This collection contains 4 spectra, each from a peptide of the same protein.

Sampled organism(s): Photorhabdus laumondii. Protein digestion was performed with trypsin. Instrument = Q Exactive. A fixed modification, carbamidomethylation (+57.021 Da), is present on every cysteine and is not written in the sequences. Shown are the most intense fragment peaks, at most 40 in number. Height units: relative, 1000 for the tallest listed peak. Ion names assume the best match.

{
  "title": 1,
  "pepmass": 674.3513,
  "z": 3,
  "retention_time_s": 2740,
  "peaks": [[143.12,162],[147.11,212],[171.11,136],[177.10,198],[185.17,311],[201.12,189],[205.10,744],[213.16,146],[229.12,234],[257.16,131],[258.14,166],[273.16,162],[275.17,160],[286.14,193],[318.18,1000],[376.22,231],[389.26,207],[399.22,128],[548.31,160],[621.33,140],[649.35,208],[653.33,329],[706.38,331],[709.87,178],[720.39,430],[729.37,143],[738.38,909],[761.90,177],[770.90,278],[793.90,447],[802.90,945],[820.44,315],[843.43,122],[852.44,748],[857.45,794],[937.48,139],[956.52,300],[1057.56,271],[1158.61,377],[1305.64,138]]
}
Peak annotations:
y1 +K: 147.11
y2 +Q: 275.17
y3 +T: 376.22
y5 +TA: 548.31
y6 +T: 649.35
y7 +A: 720.39
y8 +H: 857.45
y9 +V: 956.52
y10 +T: 1057.56
y11 +T: 1158.61
y12 +M[Oxidation]: 1305.64
y12(2+): 653.33
y13(2+) +L: 709.87
y14(2+) +G: 738.38
y15(2+) +E: 802.90
y16(2+) +V: 852.44
y18(2+) +GI: 937.48
b2 +FG: 205.10
b3 +I: 318.18
y2-H2O: 257.16
y2-NH3: 258.14
y12-CH4SO(2+): 621.33
y14-CH4SO(2+): 706.38
y14-H2O(2+): 729.37
y15-CH4SO(2+): 770.90
y15-H2O(2+): 793.90
y16-CH4SO(2+): 820.44
y16-H2O(2+): 843.43
a2: 177.10
internal GI-CO: 143.12
internal GI: 171.11
internal IV-CO: 185.17
internal TV: 201.12
internal IV: 213.16
internal VE: 229.12
internal VEG: 286.14
internal GIVE: 399.22
Proposed peptide: FGIVEGLM[Oxidation]TTVHATTATQK, secure, 99%

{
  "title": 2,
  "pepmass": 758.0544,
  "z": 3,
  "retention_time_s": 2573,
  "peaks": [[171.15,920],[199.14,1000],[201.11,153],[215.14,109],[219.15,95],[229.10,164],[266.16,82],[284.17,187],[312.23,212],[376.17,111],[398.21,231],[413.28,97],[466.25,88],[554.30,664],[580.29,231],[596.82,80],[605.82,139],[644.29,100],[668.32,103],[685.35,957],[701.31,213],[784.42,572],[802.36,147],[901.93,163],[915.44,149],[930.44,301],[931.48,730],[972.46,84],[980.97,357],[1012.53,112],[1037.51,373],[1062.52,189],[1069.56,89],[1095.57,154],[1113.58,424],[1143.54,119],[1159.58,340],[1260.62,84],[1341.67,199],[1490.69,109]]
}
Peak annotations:
y2 +HK: 284.17
y3 +N: 398.21
y5 +GV: 554.30
y6 +M: 685.35
y7 +V: 784.42
y8 +F: 931.48
y8(2+): 466.25
y9 +M: 1062.52
y10 +P: 1159.58
y10(2+): 580.29
y11 +T: 1260.62
y13 +DD: 1490.69
y16(2+) +PSK: 901.93
y17(2+) +G: 930.44
y18(2+) +T: 980.97
y19(2+) +L: 1037.51
b2 +VV: 199.14
b3 +L: 312.23
b4 +T: 413.28
b10: 1012.53
b11 +T: 1113.58
b12(2+) +P: 605.82
b13 +M: 1341.67
y2-H2O: 266.16
y6-NH3: 668.32
y18-NH3(2+): 972.46
b11-H2O: 1095.57
b12-H2O(2+): 596.82
a2: 171.15
internal PM-CO: 201.11
internal LT: 215.14
internal PM: 229.10
internal PMF: 376.17
internal PSKDDT: 644.29
Proposed peptide: VVLTGPSKDDTPMFVMGVNHK, secure, 99%

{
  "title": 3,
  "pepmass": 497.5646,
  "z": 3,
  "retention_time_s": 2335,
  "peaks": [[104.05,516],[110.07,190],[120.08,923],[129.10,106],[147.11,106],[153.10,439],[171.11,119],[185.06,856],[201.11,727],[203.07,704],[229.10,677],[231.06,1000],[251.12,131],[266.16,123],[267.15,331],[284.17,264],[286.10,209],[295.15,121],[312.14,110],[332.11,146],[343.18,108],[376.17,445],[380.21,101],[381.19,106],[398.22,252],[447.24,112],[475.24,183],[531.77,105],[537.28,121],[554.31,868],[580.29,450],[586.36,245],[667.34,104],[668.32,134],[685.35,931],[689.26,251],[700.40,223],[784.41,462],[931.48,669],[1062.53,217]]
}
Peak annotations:
y1 +K: 147.11
y2 +H: 284.17
y3 +N: 398.22
y5 +GV: 554.31
y6 +M: 685.35
y6(2+): 343.18
y7 +V: 784.41
y8 +F: 931.48
y9 +M: 1062.53
y9(2+): 531.77
y10(2+) +P: 580.29
b2 +DD: 231.06
b3 +T: 332.11
y1-H2O: 129.10
y2-H2O: 266.16
y3-H2O: 380.21
y3-NH3: 381.19
y5-NH3: 537.28
y6-NH3: 668.32
b6-H2O: 689.26
a2: 203.07
internal PM-CO: 201.11
internal PM: 229.10
internal PMF: 376.17
internal PMFV: 475.24
immonium M: 104.05
immonium H: 110.07
immonium F: 120.08
Proposed peptide: DDTPMFVMGVNHK, secure, 99%

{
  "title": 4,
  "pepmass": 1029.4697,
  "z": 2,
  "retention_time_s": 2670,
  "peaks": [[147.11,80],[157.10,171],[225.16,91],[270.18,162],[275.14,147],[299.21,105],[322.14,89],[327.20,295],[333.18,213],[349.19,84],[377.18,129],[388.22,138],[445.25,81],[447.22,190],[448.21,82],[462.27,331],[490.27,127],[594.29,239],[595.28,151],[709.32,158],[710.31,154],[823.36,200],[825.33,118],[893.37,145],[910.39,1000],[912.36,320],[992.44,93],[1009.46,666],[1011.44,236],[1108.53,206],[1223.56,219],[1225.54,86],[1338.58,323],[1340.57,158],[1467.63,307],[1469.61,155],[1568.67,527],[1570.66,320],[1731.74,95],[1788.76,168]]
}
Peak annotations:
y1 +K: 147.11
y3 +GE: 333.18
y4 +N: 447.22
y5 +F: 594.29
y6 +D: 709.32
y7 +N: 823.36
y8 +S: 910.39
y9 +V: 1009.46
y10 +V: 1108.53
y11 +D: 1223.56
y12 +D: 1338.58
y13 +E: 1467.63
y14 +T: 1568.67
y15 +Y: 1731.74
y16 +G: 1788.76
b2 +GV: 157.10
b3 +L: 270.18
b4 +G: 327.20
b5 +Y: 490.27
a4: 299.21
a5: 462.27
internal GYT: 322.14
Proposed peptide: GVLGYTEDDVVSNDFNGEK, secure, 99%

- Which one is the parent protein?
  Glyceraldehyde-3-phosphate dehydrogenase (gapA, A0A6L9JG18).

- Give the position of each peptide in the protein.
  VVLTGPSKDDTPMFVMGVNHK (117-137), DDTPMFVMGVNHK (125-137), FGIVEGLMTTVHATTATQK (166-184), GVLGYTEDDVVSNDFNGEK (270-288).

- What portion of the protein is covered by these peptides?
  Coverage 18% (59/331 residues).